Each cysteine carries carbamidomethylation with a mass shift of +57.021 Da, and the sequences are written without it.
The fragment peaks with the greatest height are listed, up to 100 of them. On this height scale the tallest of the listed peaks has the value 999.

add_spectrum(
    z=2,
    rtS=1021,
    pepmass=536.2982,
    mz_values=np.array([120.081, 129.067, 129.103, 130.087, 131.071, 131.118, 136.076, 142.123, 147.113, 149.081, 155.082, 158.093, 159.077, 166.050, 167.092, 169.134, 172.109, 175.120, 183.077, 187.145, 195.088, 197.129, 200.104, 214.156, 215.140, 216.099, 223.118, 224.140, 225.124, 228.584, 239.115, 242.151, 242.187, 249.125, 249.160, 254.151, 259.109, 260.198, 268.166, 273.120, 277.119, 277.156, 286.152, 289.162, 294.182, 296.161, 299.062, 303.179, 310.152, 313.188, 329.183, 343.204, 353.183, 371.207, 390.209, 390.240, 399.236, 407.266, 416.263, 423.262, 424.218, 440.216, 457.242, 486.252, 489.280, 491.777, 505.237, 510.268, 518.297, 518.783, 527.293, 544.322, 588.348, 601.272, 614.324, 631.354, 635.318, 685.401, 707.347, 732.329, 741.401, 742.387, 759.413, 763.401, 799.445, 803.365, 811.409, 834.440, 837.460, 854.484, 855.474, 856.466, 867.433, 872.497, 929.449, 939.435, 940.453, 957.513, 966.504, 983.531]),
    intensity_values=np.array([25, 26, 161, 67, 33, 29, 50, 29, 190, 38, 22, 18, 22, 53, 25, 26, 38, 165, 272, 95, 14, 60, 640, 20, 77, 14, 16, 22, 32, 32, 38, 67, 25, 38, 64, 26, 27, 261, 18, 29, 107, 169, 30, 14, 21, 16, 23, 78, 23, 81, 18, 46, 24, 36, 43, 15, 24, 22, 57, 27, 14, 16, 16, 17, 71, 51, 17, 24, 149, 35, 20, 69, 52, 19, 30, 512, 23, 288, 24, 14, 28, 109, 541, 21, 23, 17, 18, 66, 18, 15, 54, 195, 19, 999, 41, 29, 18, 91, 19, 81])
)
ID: AQLQSQLQR
Conf.: near certain
Mods: none
Molecular formula: C44H78N16O15
Matched intensity: 54%
Cleavages seen: 7 of 8
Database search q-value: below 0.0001
Species: Homo sapiens
Neutral mass: 1070.582 Da
Stretches of unproven order: A1-Q2
Peak annotations: {"y1-17": 158.093, "a2": 172.109, "y1": 175.120, "b2-17": 183.077, "b2": 200.104, "int(QL-28)": 214.156, "int(QS)": 216.099, "int(QL)": 242.151, "y2-17": 286.152, "b3-17": 296.161, "y2": 303.179, "b3": 313.188, "int(LQS)": 329.183, "y6-18(2+)": 371.207, "y3-17": 399.236, "y3": 416.263, "b4-17": 424.218, "int(QLQS)": 457.242, "y8-18(2+)": 491.777, "b5-18": 510.268, "p-18(2+)": 527.293, "y4": 544.322, "y5-17": 614.324, "y5": 631.354, "y6-18": 741.401, "y6-17": 742.387, "y6": 759.413, "y7-18": 854.484, "y7-17": 855.474, "y7": 872.497, "y8-17": 983.531}
Likely co-fragmented peptide: ITGNPVVTNR (2+, m/z 535.80): b2 215.140, y2 289.162, y3 390.209, y4 489.280, y5 588.348, y6 685.401, y7 799.445, y8 856.466, y9 957.513

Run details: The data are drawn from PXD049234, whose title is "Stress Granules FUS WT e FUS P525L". Origin (species): Homo sapiens. Experimental condition: material: stress granule immunoprecipitate; genotype: FUS wild type; treatment: anti-GFP pull-down (GFP-G3BP1); stress: sodium arsenite 0.5 mM. Digestion of the proteins employed trypsin. The measurements used Orbitrap Exploris 480 as the mass spectrometer and HCD for fragmentation.